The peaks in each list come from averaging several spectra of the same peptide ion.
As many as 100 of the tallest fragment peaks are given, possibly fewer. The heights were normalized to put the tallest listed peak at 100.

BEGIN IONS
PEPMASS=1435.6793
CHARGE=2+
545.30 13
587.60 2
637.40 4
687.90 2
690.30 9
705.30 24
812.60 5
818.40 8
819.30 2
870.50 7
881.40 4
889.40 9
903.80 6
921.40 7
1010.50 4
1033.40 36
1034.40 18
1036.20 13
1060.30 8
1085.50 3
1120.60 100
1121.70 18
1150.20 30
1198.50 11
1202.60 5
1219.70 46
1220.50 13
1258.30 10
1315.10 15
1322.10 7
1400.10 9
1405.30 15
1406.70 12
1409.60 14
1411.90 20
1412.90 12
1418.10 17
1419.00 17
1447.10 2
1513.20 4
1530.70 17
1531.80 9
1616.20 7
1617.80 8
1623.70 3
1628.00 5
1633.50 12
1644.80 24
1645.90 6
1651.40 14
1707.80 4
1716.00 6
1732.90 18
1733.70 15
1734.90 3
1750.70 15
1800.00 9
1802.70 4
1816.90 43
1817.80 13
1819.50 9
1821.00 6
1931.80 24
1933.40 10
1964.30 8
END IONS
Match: ELLSEYGFDGDNTPIVSGSALC[Carbamidomethyl]ALEGR (prob. 0.98)
Molecular formula: C123H192N32O45S
Matched intensity: 63%
Cleavages seen: 14 of 26
Organism: Schizosaccharomyces pombe
Peak identities: y5 (545.30), y6 (705.30), y7 (818.40), y7 iso1 (819.30), y8 (889.40), b8-H2O (921.40), y10 (1033.40), y10 iso1 (1034.40), y11 (1120.60), y11 iso1 (1121.70), y22++ (1150.20), a11 (1198.50), y12-NH3 (1202.60), y12 (1219.70), y12 iso1 (1220.50), y24++ (1258.30), y25++ (1315.10), y15 (1530.70), y15 iso1 (1531.80), a15 (1623.70), y16 (1644.80), y16 iso1 (1645.90), b16-H2O (1732.90), b16 (1750.70), y18 (1816.90), y18 iso1 (1817.80), y19 (1931.80)

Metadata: Sample source (organism): Schizosaccharomyces pombe. Frag. method: CID. MS2 resolution: low (0.5 m/z tolerance).